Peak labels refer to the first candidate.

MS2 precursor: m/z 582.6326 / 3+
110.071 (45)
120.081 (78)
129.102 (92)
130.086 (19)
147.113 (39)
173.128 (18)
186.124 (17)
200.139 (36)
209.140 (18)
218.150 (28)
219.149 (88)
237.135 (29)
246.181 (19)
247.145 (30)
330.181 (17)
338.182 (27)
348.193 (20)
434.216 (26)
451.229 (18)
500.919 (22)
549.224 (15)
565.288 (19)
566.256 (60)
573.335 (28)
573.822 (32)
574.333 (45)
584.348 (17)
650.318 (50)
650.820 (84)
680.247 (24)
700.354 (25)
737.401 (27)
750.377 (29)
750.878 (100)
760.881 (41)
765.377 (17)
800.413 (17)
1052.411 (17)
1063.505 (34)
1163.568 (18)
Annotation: 147.113 (y1 +K) | 218.150 (y2 +A) | 1063.505 (y10) | 650.318 (y12++ +HV) | 750.377 (y14++ +TV) | 247.145 (b2 +FV) | 348.193 (b3 +T) | 700.354 (b13++) | 129.102 (y1-H2O) | 130.086 (y1-NH3) | 200.139 (y2-H2O) | 330.181 (b3-H2O) | 219.149 (a2) | 338.182 (internal TVH) | 110.071 (immonium H) | 120.081 (immonium F)
Suggested sequence: FVTVHVTGGRTEDEAK
Probability correct: 0.90
Next best: none in contention
Formula: C75H120N22O26
Theoretical neutral mass: 1744.8744 Da
Intensity explained: 47%
Bonds covered: 7 of 15
Source protein: Arginine biosynthesis bifunctional protein ArgJ (argJ, B2UKZ7)
Residues: 283-298
Neutral mass: 1744.876 Da
Stretches of unproven order: F1-V2, H5-V6, T7-D13

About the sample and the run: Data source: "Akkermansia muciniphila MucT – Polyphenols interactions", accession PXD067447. Sample: Akkermansia muciniphila ATCC BAA-835. Sample conditions: strain: MucT (ATCC BAA-835); material: cells; medium: basal medium; treatment: vehicle control; time: 21 h. Proteolytic enzyme: trypsin. Instrument = Orbitrap Exploris 480; fragmentation = HCD.